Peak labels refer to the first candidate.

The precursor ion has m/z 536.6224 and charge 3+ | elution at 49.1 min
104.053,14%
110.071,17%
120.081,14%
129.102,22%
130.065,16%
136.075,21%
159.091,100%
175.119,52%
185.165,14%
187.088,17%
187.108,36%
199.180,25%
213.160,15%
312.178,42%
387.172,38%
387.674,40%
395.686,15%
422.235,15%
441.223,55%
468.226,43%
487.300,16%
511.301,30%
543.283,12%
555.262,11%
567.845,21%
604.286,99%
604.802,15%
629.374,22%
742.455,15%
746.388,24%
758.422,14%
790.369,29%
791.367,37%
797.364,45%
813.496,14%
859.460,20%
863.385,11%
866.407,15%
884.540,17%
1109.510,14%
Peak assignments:
175.12,y1
487.30,y4
629.37,y6
742.46,y7
813.50,y8
884.54,y9
511.30,y10^2+
567.85,y11^2+
866.41,b9
604.80,b13^2+
110.07,immonium H
Possible sequences:
  DGDSVIHAAIAASKPR (almost certain)
Share of listed intensity explained: 21%
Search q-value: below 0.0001
Source protein: Rhoptry neck protein RON9 (RON9, S8GD61)
Location: 1105-1120
Protein's organism: Toxoplasma gondii
Measured neutral mass: 1606.845 Da
Order taken from the database: D1-V5, K14-P15

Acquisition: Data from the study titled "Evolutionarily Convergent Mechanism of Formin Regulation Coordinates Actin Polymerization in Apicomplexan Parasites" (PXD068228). The analysed material came from Toxoplasma gondii ME49. Conditions of this sample: strain: ME49; extract: in-gel tryptic digest. The protease used was trypsin. These spectra were measured on Orbitrap Eclipse.